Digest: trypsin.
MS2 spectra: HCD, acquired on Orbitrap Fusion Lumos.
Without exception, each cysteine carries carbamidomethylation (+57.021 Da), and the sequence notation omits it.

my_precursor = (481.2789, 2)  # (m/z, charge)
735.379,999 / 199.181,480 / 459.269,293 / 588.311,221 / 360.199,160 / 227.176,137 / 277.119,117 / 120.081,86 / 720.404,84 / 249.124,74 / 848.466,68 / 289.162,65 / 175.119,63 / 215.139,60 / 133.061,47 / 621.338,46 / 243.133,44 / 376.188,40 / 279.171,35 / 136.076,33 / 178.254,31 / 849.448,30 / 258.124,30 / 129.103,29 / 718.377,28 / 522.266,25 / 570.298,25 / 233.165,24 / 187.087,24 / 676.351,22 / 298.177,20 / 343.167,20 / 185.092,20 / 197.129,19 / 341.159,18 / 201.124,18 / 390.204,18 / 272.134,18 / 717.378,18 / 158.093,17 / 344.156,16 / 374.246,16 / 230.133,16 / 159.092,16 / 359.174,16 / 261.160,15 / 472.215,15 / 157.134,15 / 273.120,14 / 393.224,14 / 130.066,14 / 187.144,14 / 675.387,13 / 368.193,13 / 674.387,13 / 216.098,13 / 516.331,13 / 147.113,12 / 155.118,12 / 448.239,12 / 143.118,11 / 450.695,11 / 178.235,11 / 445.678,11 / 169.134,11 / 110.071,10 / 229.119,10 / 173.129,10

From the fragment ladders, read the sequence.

The precursor has m/z 481.2789 and charge 2+, which gives a neutral mass of 960.543 Da.

y-ion series, C-terminus onward, starting at 19.018 (water plus a proton):
y1 175.119: +156.101 = R
y(n) 289.162: +114.043 = maybe N, or G + G
y(n) 360.199: +71.037 = A
y(n) 459.269: +99.070 = V
y(n) 588.311: +129.042 = E
y(n) 735.379: +147.068 = F
y(n) 848.466: +113.087 = L/I
Between the last y ion and the whole peptide (MH+): 113.08 = L/I

Series: b; read from: N-terminus; start: a proton (1.007):
b2 227.176: +226.169 = maybe L/I + L/I
b3 374.246: +147.070 = F

The steps fix LLFEVA<114.043>R, where a mass stands for residues that they leave open. L = Leu or Ile.

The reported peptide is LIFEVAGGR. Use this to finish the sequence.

- GG: calculated 114.043, observed 114.043
Its calculated mass is 960.539 Da, and the precursor gives 960.543.

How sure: 0.99
What each peak is: immonium F at 120.08 | y1-NH3 at 158.09 | y1 at 175.12 | a2 at 199.18 | internal-EV-CO at 201.12 | b2 at 227.18 | internal-EV at 229.12 | internal-IF-CO at 233.17 | internal-FE-CO at 249.12 | internal-IF at 261.16 | y3-NH3 at 272.13 | internal-FE at 277.12 | y3 at 289.16 | y4 at 360.20 | y7^2+ at 368.19 | b3 at 374.25 | internal-FEV at 376.19 | internal-IFE at 390.20 | y5 at 459.27 | y6-H2O at 570.30 | y6 at 588.31 | y7 at 735.38 | y8 at 848.47
Likely interfering peptide: LEVVEAFR/2 at m/z 481.77, with b2 at 243.13 | y3 at 393.22 | y4 at 522.27 | y5 at 621.34 | y6 at 720.40 | y7 at 849.45